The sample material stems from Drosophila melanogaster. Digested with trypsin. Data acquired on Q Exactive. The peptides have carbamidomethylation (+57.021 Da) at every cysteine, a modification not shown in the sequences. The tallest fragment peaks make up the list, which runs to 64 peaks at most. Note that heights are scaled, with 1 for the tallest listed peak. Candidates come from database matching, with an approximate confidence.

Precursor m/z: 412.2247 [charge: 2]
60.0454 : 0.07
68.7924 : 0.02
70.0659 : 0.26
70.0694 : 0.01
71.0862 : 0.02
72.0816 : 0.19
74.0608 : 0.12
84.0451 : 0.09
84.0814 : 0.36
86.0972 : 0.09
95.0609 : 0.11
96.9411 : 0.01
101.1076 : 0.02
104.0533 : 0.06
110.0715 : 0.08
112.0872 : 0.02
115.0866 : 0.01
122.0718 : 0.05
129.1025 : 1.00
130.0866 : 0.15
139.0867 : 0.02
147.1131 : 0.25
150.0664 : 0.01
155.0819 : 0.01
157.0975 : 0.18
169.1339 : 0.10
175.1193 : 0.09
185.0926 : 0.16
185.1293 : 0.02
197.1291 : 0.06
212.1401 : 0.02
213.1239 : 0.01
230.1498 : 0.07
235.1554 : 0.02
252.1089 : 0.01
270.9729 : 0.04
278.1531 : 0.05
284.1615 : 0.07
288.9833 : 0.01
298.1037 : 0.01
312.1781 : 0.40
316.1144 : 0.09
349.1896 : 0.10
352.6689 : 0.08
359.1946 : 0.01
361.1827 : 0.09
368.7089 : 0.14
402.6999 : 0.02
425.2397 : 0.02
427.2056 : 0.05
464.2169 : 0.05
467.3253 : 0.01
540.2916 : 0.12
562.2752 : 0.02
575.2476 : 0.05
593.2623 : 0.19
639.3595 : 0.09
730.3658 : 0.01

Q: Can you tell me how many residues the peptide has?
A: It has 7 residues.

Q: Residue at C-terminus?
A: Arginine [R].

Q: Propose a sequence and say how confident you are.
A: SPVIDHR
Estimated confidence: confident, 99%

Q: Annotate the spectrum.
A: 60.05 (a1); 70.07 (immonium P); 72.08 (immonium V); 86.10 (immonium L/I); 110.07 (immonium H); 112.09 (immonium R-NH3); 157.10 (a2); 175.12 (y1); 185.09 (b2); 284.16 (b3); 312.18 (y2); 368.71 (y6(2+)); 425.24 (internal PVID); 427.21 (y3); 540.29 (y4); 639.36 (y5)

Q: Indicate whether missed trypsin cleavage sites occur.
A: Missed sites: 0.

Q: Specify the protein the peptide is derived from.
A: Eukaryotic translation initiation factor 4G1, isoform B (eIF4G1, A8DZ29), residues 1753 to 1759.

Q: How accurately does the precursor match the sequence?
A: The computed m/z is 412.2247; the error is therefore +0.1 ppm.

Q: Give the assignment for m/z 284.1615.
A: m/z 284.1615 is labelled b3, which refers to the first 3 residues (SPV), charge 1+.